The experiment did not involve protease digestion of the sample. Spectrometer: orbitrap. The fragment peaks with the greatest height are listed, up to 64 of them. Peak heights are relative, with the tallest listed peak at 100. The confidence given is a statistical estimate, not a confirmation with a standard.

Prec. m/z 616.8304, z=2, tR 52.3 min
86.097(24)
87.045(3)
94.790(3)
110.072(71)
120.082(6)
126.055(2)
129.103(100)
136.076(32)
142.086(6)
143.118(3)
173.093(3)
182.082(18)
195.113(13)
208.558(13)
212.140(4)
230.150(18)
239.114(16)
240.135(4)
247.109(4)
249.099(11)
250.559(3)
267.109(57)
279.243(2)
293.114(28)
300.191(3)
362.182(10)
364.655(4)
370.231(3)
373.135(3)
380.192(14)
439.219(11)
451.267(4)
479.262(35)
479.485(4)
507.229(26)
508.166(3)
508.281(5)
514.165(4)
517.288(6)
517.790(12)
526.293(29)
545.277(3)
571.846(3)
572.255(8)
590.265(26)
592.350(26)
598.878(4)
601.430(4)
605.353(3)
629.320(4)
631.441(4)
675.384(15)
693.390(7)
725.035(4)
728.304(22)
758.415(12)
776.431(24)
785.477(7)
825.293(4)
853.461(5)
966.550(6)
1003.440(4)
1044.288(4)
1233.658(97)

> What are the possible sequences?
HELVLTTKEY (99%)

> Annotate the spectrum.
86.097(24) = imm. L/I
87.045(3) = none
94.790(3) = none
110.072(71) = imm. H
120.082(6) = none
126.055(2) = none
129.103(100) = none
136.076(32) = imm. Y
142.086(6) = none
143.118(3) = none
173.093(3) = none
182.082(18) = y(1)
195.113(13) = none
208.558(13) = none
212.140(4) = internal TK-H2O
230.150(18) = internal TK
239.114(16) = a(2)
240.135(4) = none
247.109(4) = none
249.099(11) = b(2)-H2O
250.559(3) = none
267.109(57) = b(2)
279.243(2) = none
293.114(28) = y(2)-H2O
300.191(3) = none
362.182(10) = b(3)-H2O
364.655(4) = none
370.231(3) = none
373.135(3) = none
380.192(14) = b(3)
439.219(11) = y(3)
451.267(4) = a(4)
479.262(35) = b(4)
479.485(4) = none
507.229(26) = none
508.166(3) = none
508.281(5) = none
514.165(4) = none
517.288(6) = b(9)-H2O 2+
517.790(12) = none
526.293(29) = b(9) 2+
545.277(3) = none
571.846(3) = none
572.255(8) = none
590.265(26) = none
592.350(26) = b(5)
598.878(4) = none
601.430(4) = none
605.353(3) = none
629.320(4) = none
631.441(4) = none
675.384(15) = b(6)-H2O
693.390(7) = b(6)
725.035(4) = none
728.304(22) = none
758.415(12) = none
776.431(24) = b(7)-H2O
785.477(7) = none
825.293(4) = none
853.461(5) = y(7)
966.550(6) = y(8)
1003.440(4) = none
1044.288(4) = none
1233.658(97) = none

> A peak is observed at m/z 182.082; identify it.
m/z 182.082 is y(1): the last residue (Y), charge 1+.

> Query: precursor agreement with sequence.
The error is +1.1 ppm, given a calculated m/z of 616.8297.

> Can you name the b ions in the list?
b2, b3, b4, b5, b6 and b9.

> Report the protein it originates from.
ATP-dependent RNA helicase DHX8 (DHX8, Q14562), residues 1152 to 1161.